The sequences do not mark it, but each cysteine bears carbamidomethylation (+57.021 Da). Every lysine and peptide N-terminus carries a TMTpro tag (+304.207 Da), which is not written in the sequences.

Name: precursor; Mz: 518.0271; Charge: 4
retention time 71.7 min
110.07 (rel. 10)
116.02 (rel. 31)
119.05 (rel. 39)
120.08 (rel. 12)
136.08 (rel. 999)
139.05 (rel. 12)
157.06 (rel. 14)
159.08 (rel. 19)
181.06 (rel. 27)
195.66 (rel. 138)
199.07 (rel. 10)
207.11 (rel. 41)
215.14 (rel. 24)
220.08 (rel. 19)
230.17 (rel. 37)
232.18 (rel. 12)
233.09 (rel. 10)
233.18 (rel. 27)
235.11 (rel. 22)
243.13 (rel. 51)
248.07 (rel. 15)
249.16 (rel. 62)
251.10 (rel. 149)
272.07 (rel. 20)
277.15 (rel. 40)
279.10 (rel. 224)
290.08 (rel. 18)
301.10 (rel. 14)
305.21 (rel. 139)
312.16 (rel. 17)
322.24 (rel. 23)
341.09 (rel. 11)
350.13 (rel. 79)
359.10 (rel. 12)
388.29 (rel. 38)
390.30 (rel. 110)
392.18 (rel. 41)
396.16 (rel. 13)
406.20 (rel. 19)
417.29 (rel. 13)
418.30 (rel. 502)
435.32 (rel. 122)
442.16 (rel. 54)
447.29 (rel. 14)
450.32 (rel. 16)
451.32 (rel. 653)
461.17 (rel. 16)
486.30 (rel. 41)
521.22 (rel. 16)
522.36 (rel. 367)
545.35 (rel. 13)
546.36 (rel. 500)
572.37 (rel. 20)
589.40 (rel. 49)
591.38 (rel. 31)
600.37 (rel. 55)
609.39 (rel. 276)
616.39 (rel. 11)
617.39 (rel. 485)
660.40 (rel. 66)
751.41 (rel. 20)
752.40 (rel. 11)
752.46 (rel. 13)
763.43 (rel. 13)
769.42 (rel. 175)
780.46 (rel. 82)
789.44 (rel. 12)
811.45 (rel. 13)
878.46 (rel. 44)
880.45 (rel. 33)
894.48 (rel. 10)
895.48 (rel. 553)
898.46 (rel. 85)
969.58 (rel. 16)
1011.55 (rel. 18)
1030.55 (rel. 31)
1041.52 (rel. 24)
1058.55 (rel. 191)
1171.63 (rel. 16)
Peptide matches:
1. IQAYDYLECSAK [0.99]
Elemental formula: C80[13C]14H147N17[15N]4O28S; Calculated monoisotopic mass: 2068.0796 Da; Error: -0.2 ppm; Share of listed intensity explained: 88%; From protein: Rho-related GTP-binding protein RhoB (Rhob, P62747); Protein positions: 151-162; Taxon: Rattus norvegicus; Neutral mass: 2068.079 Da
Identified fragments:
  136.08 Imm-Y
  159.08 int. SA
  207.11 int. AY-CO
  215.14 int. LE-CO
  220.08 int. CS-CO
  235.11 int. AY
  243.13 int. LE
  248.07 int. CS
  249.16 int. YL-CO
  251.10 int. YD-CO
  272.07 int. EC-H2O
  277.15 int. YL
  279.10 int. YD
  290.08 int. EC
  305.21 whole tag
  350.13 int. AYD
  390.30 a1
  392.18 int. DYL
  406.20 int. YLE
  418.30 b1
  442.16 int. YDY
  451.32 y1
  521.22 int. DYLE
  522.36 y2
  546.36 b2
  589.40 a3
  591.38 y3-H2O
  600.37 b3-NH3
  609.39 y3
  617.39 b3
  751.41 y4-H2O
  752.40 y4-NH3
  752.46 a4
  763.43 b4-NH3
  769.42 y4
  780.46 b4
  878.46 b5-NH3
  880.45 y5-H2O
  895.48 b5
  898.46 y5
  1011.55 y6
  1030.55 a6
  1041.52 b6-NH3
  1058.55 b6
  1171.63 b7

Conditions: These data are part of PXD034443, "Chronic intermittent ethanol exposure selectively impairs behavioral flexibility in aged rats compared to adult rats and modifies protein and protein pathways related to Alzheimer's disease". Material from Rattus norvegicus was analysed. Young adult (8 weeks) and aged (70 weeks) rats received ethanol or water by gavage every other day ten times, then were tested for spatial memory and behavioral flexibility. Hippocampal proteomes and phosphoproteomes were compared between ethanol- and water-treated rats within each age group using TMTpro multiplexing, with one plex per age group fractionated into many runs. The protease used was trypsin. MS/MS acquired on Q Exactive HF.